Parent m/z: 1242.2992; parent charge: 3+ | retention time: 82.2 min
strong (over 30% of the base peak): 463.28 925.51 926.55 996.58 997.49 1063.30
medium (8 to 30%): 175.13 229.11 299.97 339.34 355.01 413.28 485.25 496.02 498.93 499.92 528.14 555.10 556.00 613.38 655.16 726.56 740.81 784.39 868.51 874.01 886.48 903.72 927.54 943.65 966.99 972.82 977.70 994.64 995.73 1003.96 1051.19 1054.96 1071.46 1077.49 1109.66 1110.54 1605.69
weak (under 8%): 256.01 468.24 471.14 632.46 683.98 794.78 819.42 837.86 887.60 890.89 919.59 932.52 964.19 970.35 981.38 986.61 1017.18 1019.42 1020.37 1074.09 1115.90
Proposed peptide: DLNGDGDLLDRTTTIGNTTTNGGVTLLAPSQTVTHR
Reliability: 90%
Formula: C154H258N48O59; Calculated mass: 3723.8664 Da; Precursor error: +2.5 ppm; Explained intensity: 50%; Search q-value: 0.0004; Protein match: TonB-dependent receptor (NS258_10910, A0A147J7Z4); Protein positions: 403-438; Neutral mass: 3723.876 Da
Peak identities:
m/z 175.13: y1+
m/z 229.11: b2+
m/z 413.28: y3+
m/z 463.28: y8++
m/z 498.93: y9++
m/z 613.38: y5+
m/z 886.48: b17++
m/z 925.51: y8+
m/z 926.55: y8+ M+1
m/z 977.70: y19++
m/z 996.58: y9+
m/z 997.49: y9+ M+1
m/z 1063.30: y21++
m/z 1109.66: y10+
m/z 1110.54: y10+ M+1
m/z 1605.69: y31++

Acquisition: Species in the dataset: Rhizobium sp. Leaf68 and Sphingomonas sp. Leaf257. Digest: trypsin. Note that the data were acquired on Orbitrap Fusion with HCD fragmentation. Fragment m/z values are accurate only to about 0.5.